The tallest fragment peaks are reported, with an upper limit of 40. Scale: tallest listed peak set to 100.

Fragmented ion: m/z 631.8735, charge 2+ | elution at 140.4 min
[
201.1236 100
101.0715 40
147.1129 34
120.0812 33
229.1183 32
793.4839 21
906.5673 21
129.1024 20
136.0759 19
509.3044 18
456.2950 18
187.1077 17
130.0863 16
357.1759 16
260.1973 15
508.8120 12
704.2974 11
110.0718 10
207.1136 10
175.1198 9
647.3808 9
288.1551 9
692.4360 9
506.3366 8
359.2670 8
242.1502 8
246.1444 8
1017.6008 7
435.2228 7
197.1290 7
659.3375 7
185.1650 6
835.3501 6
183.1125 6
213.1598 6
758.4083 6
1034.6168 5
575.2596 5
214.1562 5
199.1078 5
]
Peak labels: 201.1236 is a2, 101.0715 is immonium Q, 147.1129 is y1, 120.0812 is immonium F, 229.1183 is b2, 793.4839 is y6, 906.5673 is y7, 129.1024 is y1-H2O, 509.3044 is y8-NH3++, 130.0863 is y1-NH3, 357.1759 is b3, 260.1973 is y2, 508.8120 is y8-H2O++, 288.1551 is TK(+58.01) internal, 692.4360 is y5, 506.3366 is y4, 359.2670 is y3, 242.1502 is LQ internal, 1017.6008 is y8-NH3, 435.2228 is TK(+58.01)F internal, 185.1650 is VL-CO internal, 213.1598 is VL internal, 1034.6168 is y8, 214.1562 is LQ-CO internal
ID: DLQLTK(+58.01)FVLK (0.75)

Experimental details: The study covers Caenorhabditis elegans and Homo sapiens. Peptides were produced with trypsin as the protease. Note that the data were acquired on Q Exactive HF with HCD fragmentation.